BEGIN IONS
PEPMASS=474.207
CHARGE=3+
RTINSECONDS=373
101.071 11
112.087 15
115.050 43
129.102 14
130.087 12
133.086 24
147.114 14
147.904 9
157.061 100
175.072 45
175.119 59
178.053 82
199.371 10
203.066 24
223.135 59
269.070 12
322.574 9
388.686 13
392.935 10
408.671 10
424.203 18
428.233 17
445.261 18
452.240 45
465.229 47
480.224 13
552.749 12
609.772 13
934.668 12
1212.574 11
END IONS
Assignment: SDNEQAESDNRR (prob. 0.99)
PTMs: none | Intensity explained: 39% | Observed mass: 1419.599 Da
Ion assignments:
175.119 y1
223.135 y3²⁺
175.072 a2
203.066 b2
445.261 y3
424.203 y7²⁺
428.233 y3-NH3
112.087 immonium R-NH3
388.686 y6²⁺
609.772 y10²⁺
552.749 y9²⁺
101.071 immonium Q

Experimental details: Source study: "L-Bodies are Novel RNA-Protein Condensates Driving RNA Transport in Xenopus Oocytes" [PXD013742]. The sample was obtained from Xenopus laevis. Experimental condition: material: oocyte lysate, cross-linked, size-exclusion void-volume fractions; time: stage II oocyte. Proteins were cut into peptides with trypsin. Instrument for these spectra: Q Exactive.